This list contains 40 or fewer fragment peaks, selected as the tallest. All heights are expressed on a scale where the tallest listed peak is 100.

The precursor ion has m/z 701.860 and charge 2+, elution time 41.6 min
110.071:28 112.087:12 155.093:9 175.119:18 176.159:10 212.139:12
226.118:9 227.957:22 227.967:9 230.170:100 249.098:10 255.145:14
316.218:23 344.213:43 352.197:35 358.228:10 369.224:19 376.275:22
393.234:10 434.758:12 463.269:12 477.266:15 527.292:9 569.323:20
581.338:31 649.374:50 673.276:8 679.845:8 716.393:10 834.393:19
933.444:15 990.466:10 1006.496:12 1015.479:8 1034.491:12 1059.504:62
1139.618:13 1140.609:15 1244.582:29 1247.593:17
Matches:
#1 [TMT6plex]-NPQFC[Carbamidomethyl]GTPPR: 99%
Modifications: a TMT 6/10/11-plex tag on the N-terminus and carbamidomethylation on C5 | Chemical formula: C58[13C]4H96N17[15N]O17S | Cleavages seen: 7 of 9 | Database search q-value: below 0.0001 | Order taken from the database: P2-Q3
Interpreted peaks: y_1 at 175.12, y_3 at 369.22, y_5 at 527.29, y_7 at 834.39, y_9 at 1059.50, b_1 at 344.21, b_3 at 569.32, b_4 at 716.39, b_6 at 933.44, b_7 at 1034.49, y_2-NH3 at 255.15, y_3-NH3 at 352.20, a_1 at 316.22, a_7 at 1006.50, imm. R-NH3 at 112.09, cleaved tag at 230.17

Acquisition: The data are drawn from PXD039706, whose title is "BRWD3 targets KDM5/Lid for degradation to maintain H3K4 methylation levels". Biological source: Drosophila melanogaster. Sample details: material: embryos; time: 18-24 h after egg laying; extract: anti-HA immunoprecipitation; mixed conditions: BRWD3-HA IP and Oregon-R control IP, 3 replicates each. Peptides were generated by digestion with trypsin. The instrument in this experiment was Orbitrap Fusion; ions were fragmented by HCD.